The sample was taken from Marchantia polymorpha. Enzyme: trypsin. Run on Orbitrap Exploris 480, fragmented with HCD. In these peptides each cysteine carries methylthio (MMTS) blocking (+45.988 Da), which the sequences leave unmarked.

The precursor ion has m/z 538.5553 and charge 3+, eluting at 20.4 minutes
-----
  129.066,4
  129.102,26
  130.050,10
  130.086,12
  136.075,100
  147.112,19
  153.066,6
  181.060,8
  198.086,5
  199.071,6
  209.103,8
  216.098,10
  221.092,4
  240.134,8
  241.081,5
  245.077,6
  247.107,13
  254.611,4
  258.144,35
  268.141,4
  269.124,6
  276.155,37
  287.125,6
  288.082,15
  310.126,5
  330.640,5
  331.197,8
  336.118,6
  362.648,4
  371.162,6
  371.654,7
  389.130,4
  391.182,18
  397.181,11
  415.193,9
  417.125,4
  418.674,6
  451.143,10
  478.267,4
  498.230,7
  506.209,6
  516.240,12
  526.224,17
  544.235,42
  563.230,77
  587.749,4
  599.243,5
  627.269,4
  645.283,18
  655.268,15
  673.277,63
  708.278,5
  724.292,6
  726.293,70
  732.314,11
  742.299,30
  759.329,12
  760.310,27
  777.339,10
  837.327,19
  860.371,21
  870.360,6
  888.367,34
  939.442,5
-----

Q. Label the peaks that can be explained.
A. 147.112 y1 | 276.155 y2 | 391.182 y3 | 506.209 y4 | 563.230 y5 | 726.293 y6 | 415.193 b3 | 544.235 b4 | 673.277 b5 | 760.310 b6 | 888.367 b7 | 526.224 b8²⁺ | 129.102 y1-H2O | 130.086 y1-NH3 | 258.144 y2-H2O | 708.278 y6-H2O | 837.327 y7-NH3 | 418.674 y7-H2O²⁺ | 268.141 b2-H2O | 269.124 b2-NH3 | 397.181 b3-H2O | 655.268 b5-H2O | 742.299 b6-H2O | 371.654 b6-H2O²⁺ | 870.360 b7-H2O | 516.240 a4 | 645.283 a5 | 732.314 a6 | 860.371 a7 | 198.086 int(SQ-H2O) | 216.098 int(SQ) | 221.092 int(YG) | 245.077 int(DE) | 288.082 int(GDD) | 336.118 int(YGD) | 417.125 int(GDDE) | 451.143 int(YGDD) | 136.075 immonium Y

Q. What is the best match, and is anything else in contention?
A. {"EREEESQYGDDEK": 0.99}
Looks chimeric with: HATSSDFPSK, charge 2, m/z 538.75; its peaks: 209.103 b2 | 331.197 y3 | 478.267 y4 | 599.243 b6 | 939.442 y9